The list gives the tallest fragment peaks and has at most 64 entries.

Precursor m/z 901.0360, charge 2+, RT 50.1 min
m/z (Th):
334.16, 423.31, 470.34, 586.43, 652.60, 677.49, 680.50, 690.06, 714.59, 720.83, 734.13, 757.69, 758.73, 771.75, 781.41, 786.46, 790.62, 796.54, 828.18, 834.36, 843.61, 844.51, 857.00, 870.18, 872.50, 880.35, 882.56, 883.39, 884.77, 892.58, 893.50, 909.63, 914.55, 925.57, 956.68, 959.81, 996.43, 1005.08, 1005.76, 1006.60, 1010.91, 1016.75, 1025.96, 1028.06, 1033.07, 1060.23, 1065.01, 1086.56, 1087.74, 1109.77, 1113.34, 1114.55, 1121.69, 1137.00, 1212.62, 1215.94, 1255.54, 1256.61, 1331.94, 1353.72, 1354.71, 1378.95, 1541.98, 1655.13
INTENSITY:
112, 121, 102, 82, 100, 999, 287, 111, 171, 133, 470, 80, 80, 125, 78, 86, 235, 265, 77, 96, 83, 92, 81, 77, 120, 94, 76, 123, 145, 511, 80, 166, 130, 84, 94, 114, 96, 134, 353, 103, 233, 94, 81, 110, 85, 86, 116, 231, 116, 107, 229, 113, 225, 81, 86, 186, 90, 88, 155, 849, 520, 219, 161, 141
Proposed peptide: SRLIPIPDLPLYYLK [near certain, 99%]
Calculated monoisotopic mass: 1800.0549 Da
Precursor mass error: +1.4 ppm
Share of listed intensity explained: 26%
Protein: PB1 domain-containing protein (MHJ_0662, Q4A926)
Position in protein: 436-450
Precursor neutral mass: 1800.057 Da
Order not fixed by the main ion series: S1-I4, P5-I6, P7-D8, P10-L11
Explained peaks:
- 1005.76: b9
- 680.50: b6
- 796.54: y6
- 1121.69: y9
- 1378.95: b12
- 1215.94: b11
- 909.63: y7
- 1541.98: b13
- 1331.94: y11
- 1655.13: b14
- 423.31: y3
- 690.06: b12++
- 1006.60: b9 iso1
- 470.34: b4
- 652.60: a6
- 586.43: y4
- 828.18: b14++

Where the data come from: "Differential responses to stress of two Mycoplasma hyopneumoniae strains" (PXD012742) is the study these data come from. The study's record names Mesomycoplasma hyopneumoniae J and Mesomycoplasma hyopneumoniae 7448. Recorded for this sample: strain: 7448; treatment: control (no stress). enzyme=trypsin. The fragmentation method was CID, and the measurements were made on LTQ Orbitrap Elite. Fragment m/z values are accurate only to about 0.5.